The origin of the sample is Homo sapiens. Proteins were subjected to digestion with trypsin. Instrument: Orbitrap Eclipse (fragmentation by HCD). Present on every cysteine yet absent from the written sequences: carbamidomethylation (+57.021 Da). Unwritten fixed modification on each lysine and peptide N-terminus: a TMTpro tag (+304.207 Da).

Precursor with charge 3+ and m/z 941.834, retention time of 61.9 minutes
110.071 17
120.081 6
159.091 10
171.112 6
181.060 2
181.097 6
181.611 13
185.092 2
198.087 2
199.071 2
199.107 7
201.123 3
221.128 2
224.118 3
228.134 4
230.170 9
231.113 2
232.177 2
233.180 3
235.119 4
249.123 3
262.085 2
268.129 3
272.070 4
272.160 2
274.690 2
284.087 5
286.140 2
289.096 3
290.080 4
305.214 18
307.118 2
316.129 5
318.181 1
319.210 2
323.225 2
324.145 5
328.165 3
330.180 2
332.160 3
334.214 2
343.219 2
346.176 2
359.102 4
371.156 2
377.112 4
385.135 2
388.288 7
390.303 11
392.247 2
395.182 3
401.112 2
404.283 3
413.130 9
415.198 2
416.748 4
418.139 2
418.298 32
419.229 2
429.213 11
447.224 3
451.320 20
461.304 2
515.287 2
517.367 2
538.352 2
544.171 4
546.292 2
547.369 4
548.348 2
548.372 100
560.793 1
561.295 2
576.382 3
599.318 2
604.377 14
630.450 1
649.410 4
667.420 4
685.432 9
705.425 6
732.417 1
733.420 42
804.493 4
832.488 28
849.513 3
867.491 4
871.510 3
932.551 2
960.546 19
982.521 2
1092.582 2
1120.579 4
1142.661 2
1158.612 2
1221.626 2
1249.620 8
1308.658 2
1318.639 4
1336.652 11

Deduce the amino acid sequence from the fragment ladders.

Precursor at m/z 941.834 and 3+, hence neutral mass 2822.480 Da.

y series from the C-terminal end, starting value H2O + H+ (19.018):
y1 451.320: +432.302 = K(+304.21)
y2 548.372: +97.052 = P
y3 685.432: +137.060 = H
y4 871.510: +186.078 = W
y ion 1142.661: +271.151 = a gap, left open
Taking the last y ion from MH+ leaves 1680.83 = a gap, left open

From a start of one proton (1.007), the b ions read from the N-terminal end:
b1 418.298: +417.291 = L/I with the terminal +304.21
b2 604.377: +186.079 = W
b3 733.420: +129.043 = E
b4 832.488: +99.068 = V
b5 960.546: +128.058 = Q
b6 1120.579: +160.033 = C(+57.02)
b7 1249.620: +129.041 = E
b8 1336.652: +87.032 = S

Between the cleavages of b 1336.652 and y 1142.661, by the precursor mass: 345.18 = a gap, left open

These singly charged ions give only part of the sequence: LWEVQCES[345.18][271.151]WHPK. Read L as L or I.

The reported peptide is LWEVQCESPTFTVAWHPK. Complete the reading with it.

PTF accounts for the 345.18 gap (calc. 345.169).
TVA accounts for the 271.151 gap (calc. 271.153).
The peptide's calculated mass is 2822.471 Da.

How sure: firm
Peak annotations:
- 451.320: y1
- 548.372: y2
- 274.690: y2++
- 685.432: y3
- 343.219: y3++
- 871.510: y4
- 1142.661: y7
- 418.298: b1
- 604.377: b2
- 733.420: b3
- 832.488: b4
- 960.546: b5
- 1120.579: b6
- 1249.620: b7
- 1336.652: b8
- 667.420: y3-H2O
- 1318.639: b8-H2O
- 390.303: a1
- 576.382: a2
- 705.425: a3
- 804.493: a4
- 932.551: a5
- 1092.582: a6
- 1221.626: a7
- 1308.658: a8
- 171.112: internal VA
- 181.097: internal PT-H2O
- 185.092: internal SP
- 199.107: internal PT
- 201.123: internal TV
- 221.128: internal TF-CO
- 228.134: internal VQ
- 231.113: internal TF-H2O
- 235.119: internal HP
- 249.123: internal TF
- 262.085: internal CE-CO
- 268.129: internal SPT-H2O
- 272.070: internal CE-H2O
- 272.160: internal TVA
- 286.140: internal SPT
- 289.096: internal QC
- 290.080: internal CE
- 316.129: internal WE
- 324.145: internal WH
- 328.165: internal PTF-H2O
- 346.176: internal PTF
- 359.102: internal CES-H2O
- 377.112: internal CES
- 395.182: internal AWH
- 415.198: internal WEV
- 418.139: internal QCE
- 419.229: internal FTVA
- 447.224: internal PTFT
- 546.292: internal PTFTV
- 110.071: imm. H
- 120.081: imm. F
- 159.091: imm. W
- 305.214: tag ion